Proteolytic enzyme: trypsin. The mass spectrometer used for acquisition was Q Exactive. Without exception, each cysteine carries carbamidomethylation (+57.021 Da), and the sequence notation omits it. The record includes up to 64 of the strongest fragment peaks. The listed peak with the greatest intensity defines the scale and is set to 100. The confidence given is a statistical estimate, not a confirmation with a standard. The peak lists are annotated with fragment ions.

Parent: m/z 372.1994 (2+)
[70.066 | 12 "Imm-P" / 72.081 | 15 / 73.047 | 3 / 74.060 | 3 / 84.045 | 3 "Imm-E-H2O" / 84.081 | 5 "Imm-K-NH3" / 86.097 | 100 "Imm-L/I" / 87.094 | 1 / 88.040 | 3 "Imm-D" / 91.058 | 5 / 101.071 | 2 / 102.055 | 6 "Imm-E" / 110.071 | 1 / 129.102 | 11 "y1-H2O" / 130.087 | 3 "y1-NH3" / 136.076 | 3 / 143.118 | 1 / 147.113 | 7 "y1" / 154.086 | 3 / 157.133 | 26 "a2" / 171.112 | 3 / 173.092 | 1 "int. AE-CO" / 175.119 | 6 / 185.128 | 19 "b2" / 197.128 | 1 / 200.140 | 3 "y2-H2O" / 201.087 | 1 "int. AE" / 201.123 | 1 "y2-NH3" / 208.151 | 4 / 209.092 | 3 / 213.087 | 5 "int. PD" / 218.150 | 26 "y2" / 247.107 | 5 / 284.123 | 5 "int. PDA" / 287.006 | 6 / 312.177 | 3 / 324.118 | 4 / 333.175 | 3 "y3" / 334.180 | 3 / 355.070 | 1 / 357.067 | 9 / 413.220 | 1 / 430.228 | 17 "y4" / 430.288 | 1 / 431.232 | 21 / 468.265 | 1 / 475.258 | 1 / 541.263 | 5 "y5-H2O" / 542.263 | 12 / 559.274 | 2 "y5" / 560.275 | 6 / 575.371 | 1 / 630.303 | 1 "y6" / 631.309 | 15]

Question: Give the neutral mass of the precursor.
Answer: 742.384 Da, calculated as (m/z − 1.00728) × 2.

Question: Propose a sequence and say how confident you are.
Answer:
#1 LAEPDAK	99%

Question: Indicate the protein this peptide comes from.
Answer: Adenylate kinase (adk, A0A9R0NRA5), residues 73 to 79.

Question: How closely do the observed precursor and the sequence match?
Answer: Since the calculated m/z is 372.2003, the error works out to -2.5 ppm.

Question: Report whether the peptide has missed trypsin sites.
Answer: No, none.